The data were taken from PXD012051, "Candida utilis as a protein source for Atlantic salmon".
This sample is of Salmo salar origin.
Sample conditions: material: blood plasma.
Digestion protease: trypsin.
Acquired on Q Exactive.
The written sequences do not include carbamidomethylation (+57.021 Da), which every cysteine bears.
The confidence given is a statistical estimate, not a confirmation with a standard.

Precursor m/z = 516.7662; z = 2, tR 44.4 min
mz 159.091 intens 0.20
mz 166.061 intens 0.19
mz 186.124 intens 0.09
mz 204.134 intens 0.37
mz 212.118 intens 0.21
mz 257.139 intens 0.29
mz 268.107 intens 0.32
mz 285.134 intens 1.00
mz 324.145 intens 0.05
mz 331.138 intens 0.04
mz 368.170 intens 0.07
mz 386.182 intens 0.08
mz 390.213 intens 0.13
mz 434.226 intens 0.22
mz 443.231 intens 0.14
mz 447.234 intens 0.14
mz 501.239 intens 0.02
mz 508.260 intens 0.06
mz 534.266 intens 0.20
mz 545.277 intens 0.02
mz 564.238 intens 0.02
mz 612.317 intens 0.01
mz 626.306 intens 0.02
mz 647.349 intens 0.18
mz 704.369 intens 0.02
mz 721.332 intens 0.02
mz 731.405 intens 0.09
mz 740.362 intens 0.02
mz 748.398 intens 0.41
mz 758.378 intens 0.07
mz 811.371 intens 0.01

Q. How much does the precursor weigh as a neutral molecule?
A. Result 1031.518 Da; calc: (m/z − 1.00728) × 2.

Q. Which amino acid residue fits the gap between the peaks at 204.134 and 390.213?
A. The interval measures 186.079 and matches tryptophan (W), residue mass 186.079.

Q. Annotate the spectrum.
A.
* 204.134 = y2 +GK
* 390.213 = y3 +W
* 447.234 = y4 +G
* 534.266 = y5 +S
* 647.349 = y6 +L
* 748.398 = y7 +T
* 443.231 = y8++ +H
* 285.134 = b2 +FH
* 386.182 = b3 +T
* 186.124 = y2-H2O
* 434.226 = y8-H2O++
* 368.170 = b3-H2O
* 257.139 = a2
* 331.138 = internal-SGW
* 159.091 = Imm-W

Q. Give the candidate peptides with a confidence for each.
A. FHTLSGWGK
Confidence in the match: near certain
Could also be: n/a

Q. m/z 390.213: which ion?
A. m/z 390.213 is assigned as y3, that is, the last 3 residues (WGK), charge 1+.

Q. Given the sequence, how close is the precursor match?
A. Theoretical m/z 516.7667; mass error -1.0 ppm.

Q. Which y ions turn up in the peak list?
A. y2, y3, y4, y5, y6, y7 and y8.

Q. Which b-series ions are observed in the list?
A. b2 and b3.